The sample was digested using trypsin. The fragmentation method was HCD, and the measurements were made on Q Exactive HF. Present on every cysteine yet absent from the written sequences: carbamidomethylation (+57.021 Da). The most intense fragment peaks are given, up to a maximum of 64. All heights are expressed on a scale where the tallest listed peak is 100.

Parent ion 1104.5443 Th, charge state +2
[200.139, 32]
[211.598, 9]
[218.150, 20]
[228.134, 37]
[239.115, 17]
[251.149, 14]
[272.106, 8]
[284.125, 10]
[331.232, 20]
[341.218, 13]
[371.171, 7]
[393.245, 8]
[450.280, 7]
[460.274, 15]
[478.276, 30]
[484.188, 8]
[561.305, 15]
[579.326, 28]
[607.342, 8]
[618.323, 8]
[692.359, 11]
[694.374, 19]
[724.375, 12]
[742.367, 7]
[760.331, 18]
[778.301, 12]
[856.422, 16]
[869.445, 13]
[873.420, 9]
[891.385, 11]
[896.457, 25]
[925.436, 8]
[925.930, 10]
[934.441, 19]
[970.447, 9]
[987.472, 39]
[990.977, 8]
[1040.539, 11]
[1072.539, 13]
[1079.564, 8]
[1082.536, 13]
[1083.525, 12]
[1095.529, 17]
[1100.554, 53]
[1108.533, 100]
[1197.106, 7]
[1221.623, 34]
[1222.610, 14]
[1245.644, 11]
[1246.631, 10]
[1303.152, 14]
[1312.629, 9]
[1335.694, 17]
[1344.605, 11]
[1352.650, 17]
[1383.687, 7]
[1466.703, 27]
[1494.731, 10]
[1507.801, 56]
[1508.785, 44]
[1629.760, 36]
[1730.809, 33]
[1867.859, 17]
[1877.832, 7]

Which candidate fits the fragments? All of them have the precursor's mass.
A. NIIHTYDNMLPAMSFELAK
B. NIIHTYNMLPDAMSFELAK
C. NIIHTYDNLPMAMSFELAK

B, namely NIIHTYNMLPDAMSFELAK. Number of matched b and y ions: 19 for A, 25 for B and 19 for C.

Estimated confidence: almost certain, 99%
Ions assigned:
200.139 → a2
218.150 → y2
228.134 → b2
239.115 → int HT
251.149 → int IH
284.125 → int PDA
331.232 → y3
341.218 → b3
450.280 → a4
460.274 → y4
478.276 → b4
561.305 → b5-H2O
579.326 → b5
607.342 → y5
694.374 → y6
724.375 → b6-H2O
856.422 → b7
896.457 → y8
925.436 → y16-H2O²⁺
925.930 → y16-NH3²⁺
934.441 → y16²⁺
970.447 → b8-NH3
987.472 → b8
990.977 → y17²⁺
1082.536 → b9-H2O
1083.525 → b9-NH3
1095.529 → prec-H2O²⁺
1100.554 → b9
1108.533 → y10
1221.623 → y11
1312.629 → b11
1352.650 → y12
1383.687 → b12
1466.703 → y13
1629.760 → y14
1730.809 → y15
1867.859 → y16
1877.832 → b16